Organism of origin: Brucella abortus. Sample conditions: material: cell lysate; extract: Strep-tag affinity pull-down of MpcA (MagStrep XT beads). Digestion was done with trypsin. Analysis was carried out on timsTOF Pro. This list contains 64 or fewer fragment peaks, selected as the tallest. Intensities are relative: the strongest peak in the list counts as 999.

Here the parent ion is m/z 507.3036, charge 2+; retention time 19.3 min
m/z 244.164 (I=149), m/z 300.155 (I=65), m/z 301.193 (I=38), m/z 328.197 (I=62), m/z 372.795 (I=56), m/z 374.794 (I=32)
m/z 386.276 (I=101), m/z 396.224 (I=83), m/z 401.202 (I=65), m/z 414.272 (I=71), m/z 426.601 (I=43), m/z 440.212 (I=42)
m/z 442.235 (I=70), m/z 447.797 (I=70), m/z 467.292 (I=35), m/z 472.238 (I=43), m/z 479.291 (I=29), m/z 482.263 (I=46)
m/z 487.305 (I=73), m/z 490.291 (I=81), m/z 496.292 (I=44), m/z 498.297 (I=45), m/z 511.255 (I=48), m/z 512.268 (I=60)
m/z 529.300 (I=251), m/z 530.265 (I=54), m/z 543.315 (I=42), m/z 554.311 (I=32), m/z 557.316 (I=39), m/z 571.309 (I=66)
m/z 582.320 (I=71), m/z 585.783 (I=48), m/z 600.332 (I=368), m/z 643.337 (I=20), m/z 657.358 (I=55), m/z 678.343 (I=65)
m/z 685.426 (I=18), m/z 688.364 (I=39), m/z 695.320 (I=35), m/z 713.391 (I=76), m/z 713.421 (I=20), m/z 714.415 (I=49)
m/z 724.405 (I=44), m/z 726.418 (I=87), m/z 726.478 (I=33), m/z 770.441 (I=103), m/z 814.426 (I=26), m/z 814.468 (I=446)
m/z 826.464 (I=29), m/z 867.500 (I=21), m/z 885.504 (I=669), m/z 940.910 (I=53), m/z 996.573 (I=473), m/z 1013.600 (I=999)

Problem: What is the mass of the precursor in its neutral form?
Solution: From (m/z − 1.00728) × 2 we get 1012.593 Da.

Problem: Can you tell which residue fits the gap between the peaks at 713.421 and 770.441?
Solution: Spacing 57.020 -> glycine (G), residue mass 57.021.

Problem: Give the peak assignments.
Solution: 244.16 -> y(2)+ | 529.30 -> y(5)+ | 814.47 -> y(8)+ | 885.50 -> y(9)+ | 414.27 -> b(4)+ | 600.33 -> b(6)+ | 713.42 -> b(7)+ | 770.44 -> b(8)+ | 867.50 -> b(9)+ | 512.27 -> y(5)-NH3+ | 582.32 -> b(6)-H2O+ | 386.28 -> a(4)+ | 685.43 -> a(7)+ | 498.30 -> prec-H2O++ | 1013.60 -> prec+ | 300.16 -> int(LAD) | 401.20 -> int(TLAD)

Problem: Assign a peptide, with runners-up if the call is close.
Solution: KATLADLGPK
How sure: very high, 99%